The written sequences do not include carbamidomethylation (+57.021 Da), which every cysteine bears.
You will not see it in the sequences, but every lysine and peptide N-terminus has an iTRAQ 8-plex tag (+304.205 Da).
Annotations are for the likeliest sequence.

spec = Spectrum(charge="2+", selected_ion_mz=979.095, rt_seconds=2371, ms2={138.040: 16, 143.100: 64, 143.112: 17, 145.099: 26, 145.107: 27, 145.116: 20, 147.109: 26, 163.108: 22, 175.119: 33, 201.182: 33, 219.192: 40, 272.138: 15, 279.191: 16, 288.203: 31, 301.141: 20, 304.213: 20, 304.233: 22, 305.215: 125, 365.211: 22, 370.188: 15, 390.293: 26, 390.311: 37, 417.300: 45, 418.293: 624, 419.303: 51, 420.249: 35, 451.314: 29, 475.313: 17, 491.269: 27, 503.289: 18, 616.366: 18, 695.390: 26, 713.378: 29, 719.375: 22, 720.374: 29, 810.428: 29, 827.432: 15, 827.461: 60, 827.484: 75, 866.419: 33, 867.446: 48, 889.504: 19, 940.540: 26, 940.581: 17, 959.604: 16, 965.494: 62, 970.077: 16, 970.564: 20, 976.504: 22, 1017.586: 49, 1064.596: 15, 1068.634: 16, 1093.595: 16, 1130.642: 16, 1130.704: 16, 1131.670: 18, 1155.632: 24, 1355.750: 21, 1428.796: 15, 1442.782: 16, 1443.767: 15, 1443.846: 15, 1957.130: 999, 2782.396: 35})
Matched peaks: 175.119 = y1 +R; 288.203 = y2 +L; 503.289 = y4 +QS; 616.366 = y5 +L; 827.484 = y7 +PN; 940.540 = y8 +I; 1068.634 = y9 +Q; 1155.632 = y10 +S; 1355.750 = y12 +SL; 1442.782 = y13 +S; 418.293 = b1 +I; 1017.586 = b7; 1130.642 = b8 +I; 810.428 = y7-NH3; 713.378 = y13-NH3 2+; 390.293 = a1; 970.077 = parent-H2O 2+; 970.564 = parent-NH3 2+; 1957.130 = parent
Hits: {"IPSSLSQIPNLQSLR": 0.99}
Modifications: only the fixed ones; Chemical formula: C79[13C]7H149N24[15N]O26; Calculated monoisotopic mass: 1956.1311 Da; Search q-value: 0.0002; Precursor neutral mass: 1956.175 Da; Residues the ladder does not order: S4-L5, P9-N10, Q12-S13

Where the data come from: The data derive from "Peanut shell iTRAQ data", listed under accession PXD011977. Source organism: Arachis hypogaea. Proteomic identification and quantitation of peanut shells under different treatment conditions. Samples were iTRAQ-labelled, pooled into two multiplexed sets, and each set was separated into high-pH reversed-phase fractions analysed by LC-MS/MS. The sample: run type: fraction series; material: shell; extract: high-pH reversed-phase peptide fraction; itraq channels: mixed treatment conditions. The sample was digested using trypsin. Mass spectrometer used: TripleTOF 5600.